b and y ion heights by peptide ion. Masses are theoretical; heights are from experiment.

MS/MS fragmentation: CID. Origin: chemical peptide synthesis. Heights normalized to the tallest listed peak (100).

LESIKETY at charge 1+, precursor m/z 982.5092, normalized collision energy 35
[330.166:5] (b3)
[443.250:9] (b4)
[540.266:28] (y4)
[571.345:13] (b5)
[653.350:11] (y5)
[700.388:79] (b6)
[740.383:30] (y6)
[801.435:100] (b7)
[869.425:2] (y7)

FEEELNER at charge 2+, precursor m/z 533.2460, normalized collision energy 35
[175.119:5] (y1)
[277.118:40] (b2)
[304.162:6] (y2)
[395.190:2] (y6++)
[406.161:10] (b3)
[418.204:23] (y3)
[648.288:7] (b5)
[660.331:24] (y5)
[762.330:2] (b6)
[789.374:100] (y6)
[891.373:3] (b7)
[918.416:6] (y7)

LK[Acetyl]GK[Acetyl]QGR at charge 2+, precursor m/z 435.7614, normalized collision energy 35
[175.119:1] (y1)
[232.140:4] (y2)
[256.166:2] (b4++)
[284.197:35] (b2)
[341.218:2] (b3)
[360.199:7] (y3)
[379.219:20] (y6++)
[511.324:3] (b4)
[530.305:3] (y4)
[587.326:100] (y5)
[639.382:2] (b5)
[757.432:3] (y6)

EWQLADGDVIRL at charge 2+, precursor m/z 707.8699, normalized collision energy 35
[288.203:43] (y2)
[316.129:6] (b2)
[401.287:23] (y3)
[429.738:1] (y8++)
[444.188:11] (b3)
[486.280:2] (y9++)
[500.355:20] (y4)
[550.309:9] (y10++)
[557.272:16] (b4)
[615.382:11] (y5)
[628.309:34] (b5)
[642.323:72] (b11++)
[643.349:69] (y11++)
[672.404:53] (y6)
[743.336:12] (b6)
[787.431:100] (y7)
[800.357:3] (b7)
[858.468:97] (y8)
[915.384:6] (b8)
[971.552:52] (y9)
[1014.453:10] (b9)
[1099.611:21] (y10)
[1127.537:22] (b10)
[1283.638:1] (b11)

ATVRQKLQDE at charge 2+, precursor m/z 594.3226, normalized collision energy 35
[173.092:1] (b2)
[263.087:5] (y2)
[380.695:3] (y6++)
[391.146:9] (y3)
[399.253:5] (b7++)
[428.262:10] (b4)
[458.746:4] (y7++)
[463.283:13] (b8++)
[504.230:9] (y4)
[508.280:7] (y8++)
[520.796:100] (b9++)
[556.320:9] (b5)
[558.804:5] (y9++)
[632.325:4] (y5)
[684.415:35] (b6)
[760.384:3] (y6)
[797.499:34] (b7)
[916.485:2] (y7)
[925.558:5] (b8)

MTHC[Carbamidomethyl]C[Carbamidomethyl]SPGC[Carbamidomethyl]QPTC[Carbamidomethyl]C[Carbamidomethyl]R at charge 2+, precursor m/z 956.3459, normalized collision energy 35
[335.150:2] (y2)
[370.154:3] (b3)
[495.180:4] (y3)
[519.699:1] (y8++)
[530.185:5] (b4)
[568.226:1] (y9++)
[596.228:3] (y4)
[611.742:2] (y10++)
[658.736:2] (b11++)
[690.216:11] (b5)
[691.757:3] (y11++)
[693.281:65] (y5)
[709.259:3] (b12++)
[771.772:3] (y12++)
[777.248:27] (b6)
[821.339:17] (y6)
[840.302:76] (y13++)
[874.300:7] (b7)
[890.826:6] (y14++)
[931.322:8] (b8)
[981.370:10] (y7)
[1038.391:9] (y8)
[1091.353:11] (b9)
[1135.444:100] (y9)
[1219.411:37] (b10)
[1222.476:22] (y10)
[1382.507:33] (y11)
[1417.512:2] (b12)
[1542.537:34] (y12)
[1577.542:2] (b13)
[1679.596:2] (y13)
[1737.573:1] (b14)

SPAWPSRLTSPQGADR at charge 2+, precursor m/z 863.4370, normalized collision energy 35
[256.129:5] (b3)
[290.146:4] (y2)
[418.204:5] (y4)
[442.208:18] (b4)
[539.261:4] (b5)
[542.283:5] (b10++)
[546.263:4] (y5)
[550.794:4] (y10++)
[590.809:4] (b11++)
[594.310:5] (y11++)
[626.293:11] (b6)
[643.316:53] (y6)
[683.349:4] (b13++)
[718.868:11] (b14++)
[730.348:20] (y7)
[735.876:33] (y13++)
[771.395:75] (y14++)
[776.381:11] (b15++)
[782.394:15] (b7)
[819.921:18] (y15++)
[831.396:64] (y8)
[895.478:7] (b8)
[944.480:33] (y9)
[996.526:18] (b9)
[1083.558:24] (b10)
[1100.581:2] (y10)
[1284.666:4] (y12)
[1308.670:7] (b12)
[1365.691:4] (b13)
[1436.728:5] (b14)
[1551.755:100] (b15)

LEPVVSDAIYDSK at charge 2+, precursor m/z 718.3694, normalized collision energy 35
[243.134:3] (b2)
[512.235:3] (y4)
[538.324:3] (b5)
[597.306:100] (y11++)
[625.319:2] (y5)
[696.356:2] (y6)
[811.383:3] (y7)
[898.415:7] (y8)
[924.504:2] (b9)
[997.484:5] (y9)
[1087.567:1] (b10)
[1193.605:13] (y11)

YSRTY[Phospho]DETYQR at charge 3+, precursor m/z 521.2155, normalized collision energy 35
[175.119:8] (y1)
[233.624:7] (y3++)
[251.103:5] (b2)
[254.629:1] (b4++)
[284.148:13] (y4++)
[303.178:33] (y2)
[376.144:36] (b5++)
[406.183:7] (y6++)
[407.204:7] (b3)
[433.658:62] (b6++)
[466.241:100] (y3)
[498.179:42] (b7++)
[508.251:9] (b4)
[548.703:37] (b8++)
[567.289:63] (y4)
[578.221:4] (y8++)
[630.234:7] (b9++)
[656.272:21] (y9++)
[694.264:7] (b10++)
[696.331:20] (y5)
[699.788:31] (y10++)
[751.281:17] (b5)
[811.358:23] (y6)
[866.308:12] (b6)
[995.351:11] (b7)
[1096.398:6] (b8)

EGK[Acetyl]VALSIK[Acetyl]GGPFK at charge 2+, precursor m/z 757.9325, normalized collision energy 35
[294.181:9] (y2)
[357.177:18] (b3)
[391.234:27] (y3)
[394.737:33] (y7++)
[420.745:2] (b8++)
[438.253:27] (y8++)
[448.255:16] (y4)
[456.245:17] (b4)
[494.795:4] (y9++)
[505.277:78] (y5)
[505.798:8] (b9++)
[527.282:12] (b5)
[530.313:4] (y10++)
[534.308:1] (b10++)
[562.819:3] (b11++)
[579.848:7] (y11++)
[611.346:10] (b12++)
[640.366:28] (b6)
[664.900:10] (y12++)
[675.382:57] (y6)
[684.880:3] (b13++)
[693.411:10] (y13++)
[727.398:15] (b7)
[788.466:24] (y7)
[840.483:11] (b8)
[875.499:100] (y8)
[988.583:53] (y9)
[1010.588:41] (b9)
[1059.620:84] (y10)
[1067.609:7] (b10)
[1124.631:25] (b11)
[1158.688:33] (y11)
[1221.684:8] (b12)
[1368.752:25] (b13)
[1385.815:3] (y13)

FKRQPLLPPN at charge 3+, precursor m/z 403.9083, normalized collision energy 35
[133.061:5] (y1)
[230.114:5] (y2)
[327.166:9] (y3)
[385.737:5] (b6++)
[442.279:100] (b7++)
[490.806:77] (b8++)
[539.332:68] (b9++)

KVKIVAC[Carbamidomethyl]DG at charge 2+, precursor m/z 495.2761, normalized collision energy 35
[191.066:8] (y2)
[228.171:5] (b2)
[320.231:2] (b6++)
[351.097:32] (y3)
[356.266:11] (b3)
[400.247:25] (b7++)
[422.134:30] (y4)
[431.229:3] (y8++)
[457.760:100] (b8++)
[469.350:35] (b4)
[521.202:16] (y5)
[568.418:39] (b5)
[634.286:16] (y6)
[639.455:29] (b6)
[762.381:27] (y7)
[799.486:20] (b7)
[861.450:33] (y8)